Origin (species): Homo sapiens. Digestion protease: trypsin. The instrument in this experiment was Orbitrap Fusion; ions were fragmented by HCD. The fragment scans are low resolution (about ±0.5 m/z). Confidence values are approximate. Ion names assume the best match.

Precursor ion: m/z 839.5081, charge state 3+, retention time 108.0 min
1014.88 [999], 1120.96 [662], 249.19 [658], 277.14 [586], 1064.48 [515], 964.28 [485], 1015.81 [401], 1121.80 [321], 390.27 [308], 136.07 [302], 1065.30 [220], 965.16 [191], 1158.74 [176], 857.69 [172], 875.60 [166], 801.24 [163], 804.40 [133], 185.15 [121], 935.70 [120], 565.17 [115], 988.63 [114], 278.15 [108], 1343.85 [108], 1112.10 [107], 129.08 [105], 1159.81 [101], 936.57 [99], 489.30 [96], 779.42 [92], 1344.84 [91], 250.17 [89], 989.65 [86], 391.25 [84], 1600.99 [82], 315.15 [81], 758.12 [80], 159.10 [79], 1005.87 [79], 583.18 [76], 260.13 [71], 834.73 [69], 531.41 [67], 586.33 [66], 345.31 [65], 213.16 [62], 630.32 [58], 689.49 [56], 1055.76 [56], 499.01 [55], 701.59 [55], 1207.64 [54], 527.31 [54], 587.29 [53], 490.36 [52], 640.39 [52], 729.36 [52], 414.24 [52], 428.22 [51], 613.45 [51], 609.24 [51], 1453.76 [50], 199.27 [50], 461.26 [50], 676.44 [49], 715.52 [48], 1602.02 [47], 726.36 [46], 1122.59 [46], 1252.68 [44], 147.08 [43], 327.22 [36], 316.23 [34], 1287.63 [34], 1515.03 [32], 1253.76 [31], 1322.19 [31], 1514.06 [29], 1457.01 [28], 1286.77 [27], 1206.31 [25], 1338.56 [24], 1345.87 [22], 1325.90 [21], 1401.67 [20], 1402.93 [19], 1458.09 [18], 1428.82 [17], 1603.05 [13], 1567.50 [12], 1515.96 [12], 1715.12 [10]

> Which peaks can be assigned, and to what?
147.08 y1, 260.13 y2, 531.41 y5, 804.40 y8, 875.60 y9, 988.63 y10, 1158.74 y12, 1286.77 y13, 1343.85 y14, 1457.01 y15, 1514.06 y16, 1600.99 y17, 801.24 y17(2+), 857.69 y18(2+), 935.70 y20(2+), 964.28 y21(2+), 1014.88 y22(2+), 1064.48 y23(2+), 1120.96 y24(2+), 277.14 b2, 390.27 b3, 489.30 b4, 129.08 y1-18, 613.45 y6-17, 1325.90 y14-18, 249.19 a2, 676.44 a7, 1112.10 y24-17(2+) or y24-18(2+), 136.07 immonium Y, 391.25 b3+i, 989.65 y10+i, 1159.81 y12+i, 1344.84 y14+i, 1458.09 y15+i, 1515.03 y16+i, 1602.02 y17+i

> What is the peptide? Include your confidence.
YILVTGGVISGIGKGIIASSVGTILK [0.99]

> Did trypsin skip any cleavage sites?
It contains 1, located after K14.

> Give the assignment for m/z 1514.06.
The peak at m/z 1514.06 is the ion y16, which here means the last 16 residues (GIGKGIIASSVGTILK), charge 1+.